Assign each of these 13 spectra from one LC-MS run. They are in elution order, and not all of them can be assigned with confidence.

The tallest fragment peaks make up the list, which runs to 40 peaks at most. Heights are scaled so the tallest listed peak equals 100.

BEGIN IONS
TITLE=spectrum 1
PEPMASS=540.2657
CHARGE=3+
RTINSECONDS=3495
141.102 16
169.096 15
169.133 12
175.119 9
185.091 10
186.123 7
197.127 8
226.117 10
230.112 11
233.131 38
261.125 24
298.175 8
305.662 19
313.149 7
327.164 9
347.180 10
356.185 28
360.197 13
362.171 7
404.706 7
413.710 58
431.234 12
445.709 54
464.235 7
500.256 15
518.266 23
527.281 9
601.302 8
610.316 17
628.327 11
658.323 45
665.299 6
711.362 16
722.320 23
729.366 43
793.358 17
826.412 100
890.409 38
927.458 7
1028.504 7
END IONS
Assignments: 175.119 y1, 890.409 y9-H2O, 445.709 y9-H2O^2+, 186.123 a3
Proposed sequence: VGGGNPDLGVAM[Oxidation]ASSNR via the M+1 peak
Match probability: 0.25
Close rivals: other - 0.75

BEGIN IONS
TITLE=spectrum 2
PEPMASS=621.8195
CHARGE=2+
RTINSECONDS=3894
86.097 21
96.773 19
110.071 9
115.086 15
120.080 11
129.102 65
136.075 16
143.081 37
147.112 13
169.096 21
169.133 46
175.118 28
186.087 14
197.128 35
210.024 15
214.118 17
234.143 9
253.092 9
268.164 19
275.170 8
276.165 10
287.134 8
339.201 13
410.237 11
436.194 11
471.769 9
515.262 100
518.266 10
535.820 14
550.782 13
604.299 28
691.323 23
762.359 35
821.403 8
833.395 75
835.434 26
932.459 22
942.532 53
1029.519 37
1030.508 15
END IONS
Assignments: 147.112 y1, 275.170 y2, 604.299 y5, 691.323 y6, 762.359 y7, 833.395 y8, 932.459 y9, 1029.519 y10, 515.262 y10^2+, 550.782 y11^2+, 143.081 b2, 214.118 b3, 410.237 b5, 129.102 y1-H2O, 821.403 b10-H2O, 115.086 a2, 169.096 internal AP, 169.133 internal PV-CO, 197.128 internal PV, 268.164 internal APV, 339.201 internal AAPV
Proposed sequence: AAAPVAASAEEQK
Match probability: 0.99

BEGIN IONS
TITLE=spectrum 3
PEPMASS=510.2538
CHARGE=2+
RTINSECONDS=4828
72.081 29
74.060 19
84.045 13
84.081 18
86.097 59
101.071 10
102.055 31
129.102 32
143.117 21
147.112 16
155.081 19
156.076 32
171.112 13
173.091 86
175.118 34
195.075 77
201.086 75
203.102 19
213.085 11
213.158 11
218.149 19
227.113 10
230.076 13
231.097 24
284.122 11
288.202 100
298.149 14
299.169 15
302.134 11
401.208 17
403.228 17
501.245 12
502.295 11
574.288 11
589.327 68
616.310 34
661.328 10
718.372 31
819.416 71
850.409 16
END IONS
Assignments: 175.118 y1, 288.202 y2, 403.228 y3, 502.295 y4, 589.327 y5, 718.372 y6, 819.416 y7, 201.086 b2, 302.134 b3, 401.208 y7-H2O^2+, 284.122 b3-H2O, 173.091 a2, 501.245 precursor-H2O^2+, 203.102 internal ET-CO, 213.085 internal ET-H2O, 231.097 internal ET, 72.081 immonium V, 74.060 immonium T, 84.045 immonium E-H2O, 86.097 immonium L/I, 102.055 immonium E
Proposed sequence: AETESVDIR
Match probability: 0.99

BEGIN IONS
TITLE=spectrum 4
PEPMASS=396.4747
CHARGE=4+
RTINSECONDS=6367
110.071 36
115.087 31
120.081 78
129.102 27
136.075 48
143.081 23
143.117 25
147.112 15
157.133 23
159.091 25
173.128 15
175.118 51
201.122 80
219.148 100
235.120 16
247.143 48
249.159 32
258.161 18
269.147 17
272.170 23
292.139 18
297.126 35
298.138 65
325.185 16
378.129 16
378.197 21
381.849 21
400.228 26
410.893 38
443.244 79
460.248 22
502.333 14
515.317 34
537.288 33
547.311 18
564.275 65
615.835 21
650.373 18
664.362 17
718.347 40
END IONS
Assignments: 175.118 y1, 272.170 y2, 400.228 y3, 537.288 y4, 269.147 y4^2+, 650.373 y5, 615.835 y10^2+, 410.893 y10^3+, 664.362 y11^2+, 443.244 y11^3+, 143.081 b2, 115.087 a2, 110.071 immonium H
Proposed sequence: AALPH[Carbamidomethyl]SSIVLHQPR
Match probability: 0.45
Close rivals: other - 0.55

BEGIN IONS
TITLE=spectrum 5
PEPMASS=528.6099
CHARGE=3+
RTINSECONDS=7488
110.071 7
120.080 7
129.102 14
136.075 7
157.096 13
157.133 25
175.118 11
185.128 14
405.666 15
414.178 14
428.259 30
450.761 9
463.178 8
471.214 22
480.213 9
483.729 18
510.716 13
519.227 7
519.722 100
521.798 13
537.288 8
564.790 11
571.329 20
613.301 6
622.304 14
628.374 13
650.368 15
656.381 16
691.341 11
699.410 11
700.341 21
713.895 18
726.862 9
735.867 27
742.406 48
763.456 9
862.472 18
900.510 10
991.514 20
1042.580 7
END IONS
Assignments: 175.118 y1, 428.259 y4, 628.374 y6, 699.410 y7, 862.472 y8, 991.514 y9, 564.790 y10^2+, 622.304 y11^2+, 700.341 y13^2+, 735.867 y14^2+, 185.128 b2, 613.301 y11-H2O^2+, 691.341 y13-H2O^2+, 726.862 y14-H2O^2+, 157.133 a2, 110.071 immonium H, 136.075 immonium Y
Proposed sequence: IAGVN[Deamidated]HEYATVPGVR
Match probability: 0.98

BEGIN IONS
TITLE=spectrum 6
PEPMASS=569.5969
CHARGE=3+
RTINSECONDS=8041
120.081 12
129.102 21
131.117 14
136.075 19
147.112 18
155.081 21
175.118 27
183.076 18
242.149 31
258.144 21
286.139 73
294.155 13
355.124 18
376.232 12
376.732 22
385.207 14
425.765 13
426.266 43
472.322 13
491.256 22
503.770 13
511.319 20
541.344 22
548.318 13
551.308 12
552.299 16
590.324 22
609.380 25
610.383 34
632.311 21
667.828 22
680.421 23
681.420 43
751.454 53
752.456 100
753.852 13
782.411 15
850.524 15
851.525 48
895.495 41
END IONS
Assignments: 147.112 y1, 552.299 y8^2+, 632.311 y9^2+, 667.828 y10^2+, 753.852 y12^2+, 129.102 y1-H2O, 183.076 b2-H2O, 355.124 b4-H2O, 120.081 immonium F, 136.075 immonium Y
Proposed sequence: EAGDAC[Carbamidomethyl]FNK[Carbamidomethyl]YAYLK
Match probability: 0.30
Close rivals: other - 0.70

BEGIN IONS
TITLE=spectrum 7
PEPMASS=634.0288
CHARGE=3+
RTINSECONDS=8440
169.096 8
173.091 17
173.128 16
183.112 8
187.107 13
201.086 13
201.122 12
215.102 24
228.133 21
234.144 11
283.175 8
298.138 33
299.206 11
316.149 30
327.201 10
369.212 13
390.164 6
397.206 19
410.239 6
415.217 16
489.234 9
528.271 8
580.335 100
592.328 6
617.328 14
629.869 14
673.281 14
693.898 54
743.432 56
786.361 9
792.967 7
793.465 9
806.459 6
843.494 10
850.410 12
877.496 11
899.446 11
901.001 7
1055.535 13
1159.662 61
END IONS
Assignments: 234.144 y2, 592.328 y6, 806.459 y8, 877.496 y9, 1159.662 y11, 580.335 y11^2+, 629.869 y12^2+, 693.898 y14^2+, 743.432 y15^2+, 792.967 y16^2+, 843.494 y17^2+, 901.001 y18^2+, 215.102 b2, 316.149 b3, 415.217 b4, 298.138 b3-H2O, 397.206 b4-H2O, 187.107 a2, 173.091 internal AT, 173.128 internal TV-CO, 183.112 internal TV-H2O, 201.122 internal TV, 228.133 internal VGA, 283.175 internal PK[Carbamidomethyl], 327.201 internal VVGA, 793.465 y16^2+ M+1
Proposed sequence: VDTVVGAVPK[Carbamidomethyl]ATLSGTISK
Match probability: 0.75
Close rivals: other - 0.25

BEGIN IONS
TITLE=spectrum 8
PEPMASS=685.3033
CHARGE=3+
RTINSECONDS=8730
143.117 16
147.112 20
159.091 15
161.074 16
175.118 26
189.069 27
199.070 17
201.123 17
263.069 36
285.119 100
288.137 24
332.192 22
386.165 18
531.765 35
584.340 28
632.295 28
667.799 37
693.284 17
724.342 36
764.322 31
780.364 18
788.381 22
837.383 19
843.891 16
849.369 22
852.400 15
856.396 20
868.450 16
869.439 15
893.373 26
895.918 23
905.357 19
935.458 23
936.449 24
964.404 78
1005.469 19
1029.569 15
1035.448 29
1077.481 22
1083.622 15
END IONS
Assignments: 147.112 y1, 764.322 y6, 893.373 y7, 964.404 y8, 1035.448 y9, 667.799 y12^2+, 724.342 y13^2+, 788.381 y14^2+, 852.400 y15^2+, 895.918 y16^2+, 263.069 b2, 905.357 b8, 843.891 y15-NH3^2+, 199.070 b2-CH4SO
Proposed sequence: M[Oxidation]DSQQLADLAAEAC[Carbamidomethyl]DDRK via the M+1 peak
Match probability: 0.99

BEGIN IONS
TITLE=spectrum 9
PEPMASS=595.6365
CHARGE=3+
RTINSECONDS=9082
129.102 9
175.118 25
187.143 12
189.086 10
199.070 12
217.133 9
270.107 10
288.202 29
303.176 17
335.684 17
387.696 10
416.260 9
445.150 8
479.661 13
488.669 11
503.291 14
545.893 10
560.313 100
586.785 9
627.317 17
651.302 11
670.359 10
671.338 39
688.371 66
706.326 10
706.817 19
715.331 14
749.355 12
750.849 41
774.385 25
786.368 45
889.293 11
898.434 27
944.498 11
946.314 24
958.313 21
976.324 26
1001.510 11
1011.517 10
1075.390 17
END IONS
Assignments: 175.118 y1, 288.202 y2, 627.317 y5, 774.385 y6, 387.696 y6^2+, 944.498 y8, 1001.510 y9, 898.434 b8, 1011.517 b9, 749.355 b13^2+, 129.102 a1
Proposed sequence: [Carbamidomethyl]-VRDDQLGGIFSHDIR
Match probability: 0.20
Close rivals: VRDD[Carbamidomethyl]QLGGIFSHDIR - 0.20; VRD[Carbamidomethyl]DQLGGIFSHDIR - 0.20; other - 0.40
These differ only in where the modification sits.

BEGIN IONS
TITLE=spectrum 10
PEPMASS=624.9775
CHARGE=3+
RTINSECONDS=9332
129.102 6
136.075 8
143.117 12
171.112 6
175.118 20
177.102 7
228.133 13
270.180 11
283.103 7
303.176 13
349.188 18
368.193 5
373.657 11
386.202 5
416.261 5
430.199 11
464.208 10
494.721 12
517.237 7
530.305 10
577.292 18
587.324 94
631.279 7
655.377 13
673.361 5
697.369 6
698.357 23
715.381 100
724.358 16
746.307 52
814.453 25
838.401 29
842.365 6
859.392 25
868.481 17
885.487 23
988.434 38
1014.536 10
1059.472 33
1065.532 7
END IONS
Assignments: 175.118 y1, 303.176 y2, 416.261 y3, 530.305 y4, 587.324 y5, 715.381 y6, 814.453 y7, 885.487 y8, 1014.536 y9, 517.237 b4, 631.279 b5, 746.307 b6, 859.392 b7, 988.434 b8, 1059.472 b9, 698.357 y6-NH3, 842.365 b7-NH3, 177.102 a1, 143.117 internal AV-CO, 171.112 internal AV, 228.133 internal VQ
Proposed sequence: [Carbamidomethyl]-FPSQNDLEAVQGNIQR
Match probability: 0.60
Close rivals: other - 0.40

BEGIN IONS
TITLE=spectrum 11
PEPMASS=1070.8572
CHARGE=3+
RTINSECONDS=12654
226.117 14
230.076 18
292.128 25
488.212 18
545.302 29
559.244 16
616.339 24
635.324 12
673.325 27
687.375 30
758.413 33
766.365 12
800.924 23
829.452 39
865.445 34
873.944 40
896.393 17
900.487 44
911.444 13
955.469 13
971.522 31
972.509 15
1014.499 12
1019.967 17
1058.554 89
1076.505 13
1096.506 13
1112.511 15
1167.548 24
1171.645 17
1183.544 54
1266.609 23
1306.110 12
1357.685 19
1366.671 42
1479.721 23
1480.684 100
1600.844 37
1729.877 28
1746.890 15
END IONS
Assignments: 635.324 y5, 766.365 y6, 1366.671 y27^2+, 292.128 b2, 1357.685 y27-H2O^2+
Proposed sequence: YQANPN[Deamidated]GSVADIAGITNDSGNVLGLMPHPER via the M+2 peak
Match probability: 0.35
Close rivals: YQANPNGSVADIAGITNDSGNVLGLMPHPER via the M+3 peak - 0.10; YQANPNGSVADIAGITNDSGN[Deamidated]VLGLMPHPER via the M+2 peak - 0.05; YQANPNGSVADIAGITN[Deamidated]DSGNVLGLMPHPER via the M+2 peak - 0.05; other - 0.45
A deamidated peptide is hard to tell from a heavier isotope of the unmodified one.

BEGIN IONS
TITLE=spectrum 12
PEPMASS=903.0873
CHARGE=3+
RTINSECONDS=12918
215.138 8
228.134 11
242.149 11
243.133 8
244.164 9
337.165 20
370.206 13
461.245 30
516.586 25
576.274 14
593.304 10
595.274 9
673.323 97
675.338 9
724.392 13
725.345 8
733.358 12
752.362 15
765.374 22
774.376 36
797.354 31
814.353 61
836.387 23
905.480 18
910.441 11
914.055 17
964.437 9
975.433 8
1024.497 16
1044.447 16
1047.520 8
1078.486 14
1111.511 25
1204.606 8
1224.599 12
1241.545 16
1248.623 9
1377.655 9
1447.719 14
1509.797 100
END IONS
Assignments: 593.304 y5, 797.354 y7, 910.441 y8, 1024.497 y9, 1111.511 y10, 1224.599 y11, 242.149 b2, 370.206 b3, 725.345 b6, 975.433 b8, 576.274 y5-NH3, 733.358 y7-CH4SO, 1047.520 y10-CH4SO
Proposed sequence: QLQPEEYSTGTFTLSNLGM[Oxidation]FGVDR via the M+1 peak
Match probability: 0.90

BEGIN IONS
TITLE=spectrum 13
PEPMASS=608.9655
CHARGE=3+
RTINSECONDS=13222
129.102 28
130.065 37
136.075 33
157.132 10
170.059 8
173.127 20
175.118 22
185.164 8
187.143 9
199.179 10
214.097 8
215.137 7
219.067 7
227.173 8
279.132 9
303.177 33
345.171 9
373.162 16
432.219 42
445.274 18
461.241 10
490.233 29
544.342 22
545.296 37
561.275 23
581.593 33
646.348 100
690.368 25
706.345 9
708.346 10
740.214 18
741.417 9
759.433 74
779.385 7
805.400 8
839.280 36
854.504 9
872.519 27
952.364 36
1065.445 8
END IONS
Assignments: 175.118 y1, 303.177 y2, 432.219 y3, 545.296 y4, 646.348 y5, 759.433 y6, 872.519 y7, 740.214 b6, 839.280 b7, 952.364 b8, 1065.445 b9, 741.417 y6-H2O, 854.504 y7-H2O, 187.143 internal LT-CO, 199.179 internal LL-CO, 215.137 internal LT, 227.173 internal LL, 136.075 immonium Y
Proposed sequence: YDC[Carbamidomethyl]DADVLLLTIEQR via the M+1 peak
Match probability: 0.99

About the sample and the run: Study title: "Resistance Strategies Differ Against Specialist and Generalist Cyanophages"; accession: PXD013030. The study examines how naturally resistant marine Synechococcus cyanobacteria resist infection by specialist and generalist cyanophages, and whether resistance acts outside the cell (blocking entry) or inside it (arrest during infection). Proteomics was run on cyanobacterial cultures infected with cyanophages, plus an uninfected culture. Experimental condition: organism: Synechococcus; treatment: cyanophage infection. Cleaved with trypsin. MS instrument: Q Exactive | fragmentation: HCD.